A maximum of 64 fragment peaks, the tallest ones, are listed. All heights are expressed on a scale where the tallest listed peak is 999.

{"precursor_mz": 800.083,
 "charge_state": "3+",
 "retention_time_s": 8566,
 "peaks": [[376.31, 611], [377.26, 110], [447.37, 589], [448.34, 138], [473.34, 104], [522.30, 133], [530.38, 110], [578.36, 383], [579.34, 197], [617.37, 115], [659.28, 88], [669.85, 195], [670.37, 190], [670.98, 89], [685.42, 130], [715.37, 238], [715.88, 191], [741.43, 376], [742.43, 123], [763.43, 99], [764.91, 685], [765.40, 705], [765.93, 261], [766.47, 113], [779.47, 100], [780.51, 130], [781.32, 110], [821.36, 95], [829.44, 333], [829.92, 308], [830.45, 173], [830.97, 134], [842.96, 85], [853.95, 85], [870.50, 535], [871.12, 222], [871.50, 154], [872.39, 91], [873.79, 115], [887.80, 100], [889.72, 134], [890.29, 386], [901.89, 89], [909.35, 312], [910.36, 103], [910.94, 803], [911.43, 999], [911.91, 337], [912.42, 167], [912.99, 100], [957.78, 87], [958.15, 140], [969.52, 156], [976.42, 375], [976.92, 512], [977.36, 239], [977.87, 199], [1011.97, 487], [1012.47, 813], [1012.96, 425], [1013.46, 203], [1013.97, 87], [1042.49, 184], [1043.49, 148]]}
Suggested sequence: (+229.16)-DLGAVEDLGGC(+57.02)LVEYMAK(+229.16) (prob. 90%)
Monoisotopic mass: 2397.2326 Da
Share of listed intensity explained: 40%
Cleavages seen: 7 of 17
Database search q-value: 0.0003
Protein match: Phakinin (BFSP2, Q28177)
Position in protein: 104-121
Measured neutral mass: 2397.227 Da
Fragment ions:
376.31 y1
377.26 y1 isotope
447.37 y2
448.34 y2 isotope
578.36 y3
685.42 b5
715.37 b12 2+
741.43 y4
742.43 y4 isotope
765.40 b13 2+
829.44 b14 2+
870.50 y5
910.94 b15 2+
969.52 y6
976.92 b16 2+
1012.47 b17 2+

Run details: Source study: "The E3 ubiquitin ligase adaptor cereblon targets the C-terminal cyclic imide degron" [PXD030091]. The study covers Homo sapiens and Bos taurus. Experimental condition: material: eye lens; extract: tryptic peptides, high-pH reversed-phase fraction; fraction: 4. Proteolysis: trypsin. Acquired on Orbitrap Fusion Lumos with CID. Fragments were measured at unit resolution, so match them within 0.5 m/z.